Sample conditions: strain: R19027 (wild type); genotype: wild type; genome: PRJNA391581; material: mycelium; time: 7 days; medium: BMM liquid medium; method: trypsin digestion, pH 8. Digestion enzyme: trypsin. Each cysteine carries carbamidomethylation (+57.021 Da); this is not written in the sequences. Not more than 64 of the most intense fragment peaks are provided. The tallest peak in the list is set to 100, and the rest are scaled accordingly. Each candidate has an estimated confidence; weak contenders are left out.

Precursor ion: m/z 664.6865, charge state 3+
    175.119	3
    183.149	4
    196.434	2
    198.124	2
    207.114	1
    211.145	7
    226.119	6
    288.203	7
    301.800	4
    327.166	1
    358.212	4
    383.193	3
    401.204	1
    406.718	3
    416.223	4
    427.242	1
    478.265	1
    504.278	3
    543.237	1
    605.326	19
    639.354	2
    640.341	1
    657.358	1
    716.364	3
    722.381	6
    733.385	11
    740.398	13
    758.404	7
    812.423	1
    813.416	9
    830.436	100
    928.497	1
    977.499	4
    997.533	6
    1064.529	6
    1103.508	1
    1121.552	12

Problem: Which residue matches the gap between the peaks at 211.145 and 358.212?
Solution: Peak-to-peak difference 147.067; matches phenylalanine (F), residue mass 147.068.

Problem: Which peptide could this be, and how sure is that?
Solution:
1) PLFPTTTIGSFPQTSEIR, 99%

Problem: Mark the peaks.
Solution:
m/z 175.12: y1
m/z 183.15: a2
m/z 198.12: internal-PQ-28
m/z 211.15: b2
m/z 226.12: internal-PQ
m/z 288.20: y2
m/z 327.17: internal-PQT
m/z 358.21: b3
m/z 401.20: internal-PTTT
m/z 406.72: y7-18^2
m/z 504.28: y4
m/z 543.24: internal-PQTSE
m/z 605.33: y5
m/z 639.35: b6-18
m/z 657.36: b6
m/z 716.36: y6-17
m/z 733.39: y6
m/z 740.40: b7-18
m/z 758.40: b7
m/z 812.42: y7-18
m/z 813.42: y7-17
m/z 830.44: y7
m/z 928.50: b9
m/z 977.50: y8
m/z 997.53: b10-18
m/z 1064.53: y9
m/z 1121.55: y10

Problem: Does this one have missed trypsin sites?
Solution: The peptide contains none.

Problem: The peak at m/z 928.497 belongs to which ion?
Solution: Peak m/z 928.497 -> b9: the first 9 residues (PLFPTTTIG), charge 1+.

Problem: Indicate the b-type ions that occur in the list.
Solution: b2, b3, b6, b7 and b9.